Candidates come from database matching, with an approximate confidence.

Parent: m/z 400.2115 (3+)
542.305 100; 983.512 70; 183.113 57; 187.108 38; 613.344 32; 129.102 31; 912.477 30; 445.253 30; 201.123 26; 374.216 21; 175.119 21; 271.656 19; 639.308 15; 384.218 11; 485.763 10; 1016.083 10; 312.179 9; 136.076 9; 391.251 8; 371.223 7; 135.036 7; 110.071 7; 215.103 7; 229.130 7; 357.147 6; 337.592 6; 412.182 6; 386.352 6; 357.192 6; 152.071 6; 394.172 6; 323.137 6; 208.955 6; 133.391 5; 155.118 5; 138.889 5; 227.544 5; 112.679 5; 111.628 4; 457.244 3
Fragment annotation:
* 175.119 = y1
* 374.216 = y3
* 445.253 = y4
* 542.305 = y5
* 271.656 = y5 2+
* 613.344 = y6
* 371.223 = y7 2+
* 485.763 = y9 2+
* 229.130 = y2-NH3
* 357.192 = y3-NH3
* 639.308 = b6-H2O
* 201.123 = a2
* 457.244 = int(VNDK)
Best candidate: EVNDKAPAQAR - 99%
Mass error: +2.1 ppm
Source protein: 5'-AMP-activated protein kinase subunit beta-1 (PRKAB1, Q9Y478)
Taxon: Homo sapiens
Observed mass: 1197.613 Da
Residues whose order the peaks leave open: E1-V2, N3-D4, Q9-A10

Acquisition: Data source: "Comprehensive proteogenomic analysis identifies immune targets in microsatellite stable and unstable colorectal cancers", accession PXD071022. The biological source of the sample is Homo sapiens. Recorded for this sample: material: primary tumor tissue (colon); clinical group: colorectal adenocarcinoma; extract: HLA class I peptides (W6/32 immunoprecipitation). Digestion protocol: none (no protease). Recorded on Orbitrap Ascend.